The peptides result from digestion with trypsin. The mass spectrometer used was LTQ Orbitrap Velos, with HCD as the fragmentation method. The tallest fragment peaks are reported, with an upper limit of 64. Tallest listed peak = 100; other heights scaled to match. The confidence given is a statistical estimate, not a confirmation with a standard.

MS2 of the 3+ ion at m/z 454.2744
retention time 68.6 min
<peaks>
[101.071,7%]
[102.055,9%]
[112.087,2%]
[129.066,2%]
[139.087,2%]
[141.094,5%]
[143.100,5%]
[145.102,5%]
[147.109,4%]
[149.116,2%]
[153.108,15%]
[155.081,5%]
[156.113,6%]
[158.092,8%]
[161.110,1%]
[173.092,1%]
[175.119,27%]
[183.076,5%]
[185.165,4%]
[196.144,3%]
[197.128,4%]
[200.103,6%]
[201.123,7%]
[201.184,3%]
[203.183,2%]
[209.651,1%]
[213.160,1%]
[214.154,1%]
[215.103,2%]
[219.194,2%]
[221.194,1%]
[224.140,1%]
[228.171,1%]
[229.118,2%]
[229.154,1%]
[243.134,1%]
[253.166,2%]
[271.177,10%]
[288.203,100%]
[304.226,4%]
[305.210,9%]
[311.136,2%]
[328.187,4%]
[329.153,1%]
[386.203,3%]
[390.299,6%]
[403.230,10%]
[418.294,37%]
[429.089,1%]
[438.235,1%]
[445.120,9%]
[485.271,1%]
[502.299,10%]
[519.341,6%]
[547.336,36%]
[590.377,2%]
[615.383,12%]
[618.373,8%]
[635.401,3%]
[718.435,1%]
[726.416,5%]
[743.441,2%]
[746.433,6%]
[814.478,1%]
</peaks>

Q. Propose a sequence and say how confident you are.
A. (itraq8)-LEAQLVDLR
Posterior probability: 99%

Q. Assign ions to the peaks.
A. 101.071 [Q immonium] | 102.055 [E immonium] | 112.087 [R-NH3 immonium] | 158.092 [y1-NH3] | 175.119 [y1] | 185.165 [internal-LV-CO] | 200.103 [internal-AQ] | 201.123 [internal-DL-CO] | 213.160 [internal-LV] | 215.103 [internal-VD] | 229.118 [internal-DL] | 271.177 [y2-NH3] | 288.203 [y2] | 305.210 [cleaved tag] | 328.187 [internal-LVD] | 386.203 [y3-NH3] | 390.299 [a1] | 403.230 [y3] | 418.294 [b1] | 485.271 [y4-NH3] | 502.299 [y4] | 519.341 [a2] | 547.336 [b2] | 590.377 [a3] | 615.383 [y5] | 618.373 [b3] | 718.435 [a4] | 726.416 [y6-NH3] | 743.441 [y6] | 746.433 [b4] | 814.478 [y7]

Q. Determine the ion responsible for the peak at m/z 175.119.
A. The ion at m/z 175.119 is y1, corresponding to the last residue (R), charge 1+.